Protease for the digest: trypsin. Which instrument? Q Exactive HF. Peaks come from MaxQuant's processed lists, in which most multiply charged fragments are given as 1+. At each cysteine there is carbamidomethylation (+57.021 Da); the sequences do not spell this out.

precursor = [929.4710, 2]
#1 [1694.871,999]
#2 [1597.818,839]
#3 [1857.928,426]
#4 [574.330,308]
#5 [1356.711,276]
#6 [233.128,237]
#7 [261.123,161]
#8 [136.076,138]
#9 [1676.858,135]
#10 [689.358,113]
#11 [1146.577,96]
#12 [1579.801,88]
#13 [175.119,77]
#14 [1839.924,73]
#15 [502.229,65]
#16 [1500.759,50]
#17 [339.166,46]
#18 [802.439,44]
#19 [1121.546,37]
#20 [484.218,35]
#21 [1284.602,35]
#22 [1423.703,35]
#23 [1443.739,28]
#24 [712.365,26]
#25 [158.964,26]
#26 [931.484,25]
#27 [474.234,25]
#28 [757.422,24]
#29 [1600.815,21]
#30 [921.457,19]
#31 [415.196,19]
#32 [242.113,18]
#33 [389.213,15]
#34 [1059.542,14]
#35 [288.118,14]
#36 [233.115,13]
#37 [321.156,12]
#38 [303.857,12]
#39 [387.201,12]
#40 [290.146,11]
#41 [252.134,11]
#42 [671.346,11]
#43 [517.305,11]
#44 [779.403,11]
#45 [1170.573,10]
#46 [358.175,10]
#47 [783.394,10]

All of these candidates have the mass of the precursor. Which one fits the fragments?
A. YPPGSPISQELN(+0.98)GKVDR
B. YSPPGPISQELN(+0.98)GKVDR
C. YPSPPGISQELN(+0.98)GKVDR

(A)
Matched b and y ions by option: 21 for A, 15 for B and 15 for C.

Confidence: near certain
Identified fragments:
  1694.87 y16
  1597.82 y15
  1857.93 parent
  574.33 y5
  1356.71 y12
  233.13 a2
  261.12 b2
  136.08 imm Y
  1676.86 y16-H2O
  689.36 y6
  1146.58 y10
  1579.80 y15-H2O
  175.12 y1
  502.23 b5
  1500.76 y14
  339.17 int. PPGS
  802.44 y7
  484.22 b5-H2O
  1284.60 b12
  1443.74 y13
  712.37 b7
  931.48 y8
  474.23 a5
  415.20 b4
  242.11 int. PGS
  389.21 y3
  1059.54 y9
  387.20 a4
  290.15 y2
  252.13 int. PPG
  671.35 y6-H2O
  517.31 y4
  358.18 b3